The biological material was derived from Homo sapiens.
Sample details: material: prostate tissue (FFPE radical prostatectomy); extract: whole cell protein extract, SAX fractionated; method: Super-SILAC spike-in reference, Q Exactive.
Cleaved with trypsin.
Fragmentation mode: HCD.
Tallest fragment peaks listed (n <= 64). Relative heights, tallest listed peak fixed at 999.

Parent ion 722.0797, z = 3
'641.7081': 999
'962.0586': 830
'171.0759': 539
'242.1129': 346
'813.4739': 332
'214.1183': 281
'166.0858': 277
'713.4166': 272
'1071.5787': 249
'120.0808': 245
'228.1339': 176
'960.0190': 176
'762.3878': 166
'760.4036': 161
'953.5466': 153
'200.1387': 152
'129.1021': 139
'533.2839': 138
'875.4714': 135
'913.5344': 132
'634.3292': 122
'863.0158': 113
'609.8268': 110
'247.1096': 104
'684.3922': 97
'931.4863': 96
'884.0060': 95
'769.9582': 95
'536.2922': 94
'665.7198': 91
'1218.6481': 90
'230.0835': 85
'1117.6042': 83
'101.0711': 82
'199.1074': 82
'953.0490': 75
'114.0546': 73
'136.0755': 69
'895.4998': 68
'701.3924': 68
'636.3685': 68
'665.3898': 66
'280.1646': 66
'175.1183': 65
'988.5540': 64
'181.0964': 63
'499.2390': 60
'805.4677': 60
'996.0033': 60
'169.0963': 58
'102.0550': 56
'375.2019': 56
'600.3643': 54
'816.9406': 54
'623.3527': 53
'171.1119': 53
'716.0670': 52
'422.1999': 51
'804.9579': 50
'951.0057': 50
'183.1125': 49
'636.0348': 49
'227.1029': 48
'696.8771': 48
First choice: [+42.0106]-AGAPTVSLPELRSLLASGRAR 99%
Elemental formula: C93H162N30O29 | Intensity explained: 53% | Bonds covered: 10 of 20 | Protein: Thiosulfate:glutathione sulfurtransferase (TSTD1, Q8NFU3) | Position in protein: 2-22 | Species: Homo sapiens
Peak annotations:
y18+++	641.7081
y18++	962.0586
b2	171.0759
b3	242.1129
y15++	813.4739
a3	214.1183
y13++	713.4166
y18-NH3++	953.5466
y17++	913.5344
y16++	863.0158
y20+++	684.3922
y14++	769.9582
y19+++ M+1	665.7198
y18-H2O++	953.0490
b1	114.0546
y19+++	665.3898
y1	175.1183
immonium E	102.0550
y11++	600.3643
precursor-H2O+++	716.0670
b5-H2O	422.1999
y15-NH3++	804.9579